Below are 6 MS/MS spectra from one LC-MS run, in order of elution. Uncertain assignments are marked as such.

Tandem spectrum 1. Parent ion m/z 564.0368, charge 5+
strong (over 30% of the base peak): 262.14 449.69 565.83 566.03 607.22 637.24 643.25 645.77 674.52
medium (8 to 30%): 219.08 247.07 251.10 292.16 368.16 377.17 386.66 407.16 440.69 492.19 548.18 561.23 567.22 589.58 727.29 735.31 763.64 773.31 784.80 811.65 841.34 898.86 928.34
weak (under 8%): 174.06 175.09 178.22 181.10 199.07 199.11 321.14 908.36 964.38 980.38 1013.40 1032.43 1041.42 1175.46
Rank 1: not identified

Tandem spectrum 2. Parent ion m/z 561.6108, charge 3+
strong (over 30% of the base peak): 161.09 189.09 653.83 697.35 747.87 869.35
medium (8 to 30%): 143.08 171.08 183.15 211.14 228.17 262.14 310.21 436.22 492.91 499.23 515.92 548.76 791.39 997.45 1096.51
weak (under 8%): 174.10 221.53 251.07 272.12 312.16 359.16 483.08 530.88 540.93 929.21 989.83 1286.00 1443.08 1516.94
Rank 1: TSTLVSDSPWRDYR, probability 0.50
Ions assigned:
161.09	a2
171.08	b2-H2O
189.09	b2
262.14	a3
272.12	b3-H2O
697.35	y11^2
747.87	y12^2
791.39	b8

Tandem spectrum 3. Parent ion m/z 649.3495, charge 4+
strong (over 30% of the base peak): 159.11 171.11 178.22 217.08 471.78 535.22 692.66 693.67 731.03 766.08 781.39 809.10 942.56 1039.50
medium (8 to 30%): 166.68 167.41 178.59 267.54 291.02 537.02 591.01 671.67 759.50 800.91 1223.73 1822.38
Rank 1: AVESPLRQITANAGDEPSVVADKVK, probability 0.60
Ions assigned:
171.11	b2
471.78	y9^2
800.91	y16^2
942.56	y9

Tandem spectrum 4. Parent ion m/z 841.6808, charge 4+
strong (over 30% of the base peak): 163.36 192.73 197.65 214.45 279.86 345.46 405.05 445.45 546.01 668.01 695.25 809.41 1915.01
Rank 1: unidentified

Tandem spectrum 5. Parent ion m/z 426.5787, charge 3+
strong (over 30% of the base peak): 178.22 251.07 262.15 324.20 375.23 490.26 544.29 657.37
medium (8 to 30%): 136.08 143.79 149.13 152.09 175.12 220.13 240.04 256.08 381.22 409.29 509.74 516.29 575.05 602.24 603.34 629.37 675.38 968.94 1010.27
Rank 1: ELRYLLDLSR, probability 0.98
Mass error: +0.3 ppm
Cleavages seen: 5 of 9
Ions assigned:
136.08	Y immonium
175.12	y1
262.15	y2
375.23	y3
381.22	b3-H2O
490.26	y4
544.29	b4-H2O
603.34	y5
657.37	b5-H2O
675.38	b5

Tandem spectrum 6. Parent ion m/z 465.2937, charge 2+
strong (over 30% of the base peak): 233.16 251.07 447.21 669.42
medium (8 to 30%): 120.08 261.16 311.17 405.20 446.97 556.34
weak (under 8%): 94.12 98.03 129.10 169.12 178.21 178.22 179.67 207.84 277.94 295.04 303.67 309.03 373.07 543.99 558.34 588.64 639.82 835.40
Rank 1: no confident match

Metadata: Digestion protease: trypsin. Run on Orbitrap Fusion Lumos, fragmented with HCD.